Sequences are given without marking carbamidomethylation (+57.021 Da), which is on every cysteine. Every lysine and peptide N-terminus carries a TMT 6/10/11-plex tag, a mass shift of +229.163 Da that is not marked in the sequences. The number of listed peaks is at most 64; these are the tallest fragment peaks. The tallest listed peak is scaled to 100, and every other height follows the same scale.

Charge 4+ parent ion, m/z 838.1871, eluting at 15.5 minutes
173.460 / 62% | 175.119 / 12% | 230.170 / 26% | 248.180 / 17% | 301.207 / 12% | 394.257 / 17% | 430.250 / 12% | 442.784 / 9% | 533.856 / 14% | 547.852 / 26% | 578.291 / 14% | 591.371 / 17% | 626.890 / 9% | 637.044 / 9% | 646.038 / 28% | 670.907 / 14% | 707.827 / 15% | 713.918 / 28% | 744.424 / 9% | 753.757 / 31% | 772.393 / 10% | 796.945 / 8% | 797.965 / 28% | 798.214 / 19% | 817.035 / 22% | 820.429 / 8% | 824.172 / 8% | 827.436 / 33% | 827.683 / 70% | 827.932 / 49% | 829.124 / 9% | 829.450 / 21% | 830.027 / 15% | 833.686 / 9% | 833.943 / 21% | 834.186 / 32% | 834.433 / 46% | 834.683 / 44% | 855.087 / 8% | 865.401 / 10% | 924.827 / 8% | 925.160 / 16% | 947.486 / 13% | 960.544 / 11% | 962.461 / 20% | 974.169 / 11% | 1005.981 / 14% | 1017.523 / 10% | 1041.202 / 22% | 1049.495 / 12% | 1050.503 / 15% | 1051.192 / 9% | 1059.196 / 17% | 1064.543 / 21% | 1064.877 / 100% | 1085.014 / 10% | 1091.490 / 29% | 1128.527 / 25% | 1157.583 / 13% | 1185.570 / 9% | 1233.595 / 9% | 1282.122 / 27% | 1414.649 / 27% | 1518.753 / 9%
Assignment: AEKPPLSASSPQQRPPEPETGESAGTSR
Confidence: high
Modified residues: only the fixed ones
Monoisotopic mass: 3348.7316 Da
Cleavages seen: 14 of 27
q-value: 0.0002
Source protein: TSC22 domain family protein 4 (TSC22D4, Q9Y3Q8)
Residues: 181-208
Measured neutral mass: 3348.719 Da
Residues whose order the peaks leave open: P5-L6, P11-R14, P15-E17, P18-E19, T20-E22, S23-S27
Peaks accounted for:
173.460 / 62% none | 175.119 / 12% y1 | 230.170 / 26% whole tag | 248.180 / 17% none | 301.207 / 12% b1 | 394.257 / 17% b3 2+ | 430.250 / 12% b2 | 442.784 / 9% b4 2+ | 533.856 / 14% none | 547.852 / 26% b6 2+ | 578.291 / 14% y6 | 591.371 / 17% b7 2+ | 626.890 / 9% b8 2+ | 637.044 / 9% none | 646.038 / 28% b14 3+ | 670.907 / 14% none | 707.827 / 15% y14 2+ | 713.918 / 28% b10 2+ | 744.424 / 9% none | 753.757 / 31% b17 3+ | 772.393 / 10% none | 796.945 / 8% none | 797.965 / 28% none | 798.214 / 19% none | 817.035 / 22% none | 820.429 / 8% none | 824.172 / 8% none | 827.436 / 33% none | 827.683 / 70% none | 827.932 / 49% none | 829.124 / 9% b19 3+ | 829.450 / 21% none | 830.027 / 15% none | 833.686 / 9% p-H2O 4+ | 833.943 / 21% p-NH3 4+ | 834.186 / 32% p-NH3 4+ isotope | 834.433 / 46% p-NH3 4+ 2nd isotope | 834.683 / 44% p-NH3 4+ 3rd isotope | 855.087 / 8% y25 3+ | 865.401 / 10% y9 | 924.827 / 8% b22 3+ | 925.160 / 16% b22 3+ isotope | 947.486 / 13% none | 960.544 / 11% none | 962.461 / 20% y18 2+ | 974.169 / 11% y26 3+ | 1005.981 / 14% y19 2+ | 1017.523 / 10% none | 1041.202 / 22% none | 1049.495 / 12% y20 2+ | 1050.503 / 15% none | 1051.192 / 9% none | 1059.196 / 17% none | 1064.543 / 21% none | 1064.877 / 100% none | 1085.014 / 10% y21 2+ | 1091.490 / 29% y11 | 1128.527 / 25% y22 2+ | 1157.583 / 13% none | 1185.570 / 9% none | 1233.595 / 9% y24 2+ | 1282.122 / 27% y25 2+ | 1414.649 / 27% y14 | 1518.753 / 9% none

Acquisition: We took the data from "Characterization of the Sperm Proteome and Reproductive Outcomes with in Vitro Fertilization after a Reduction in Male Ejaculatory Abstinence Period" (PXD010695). Organism of origin: Homo sapiens. The peptides result from digestion with trypsin. Acquisition: HCD on Orbitrap Fusion.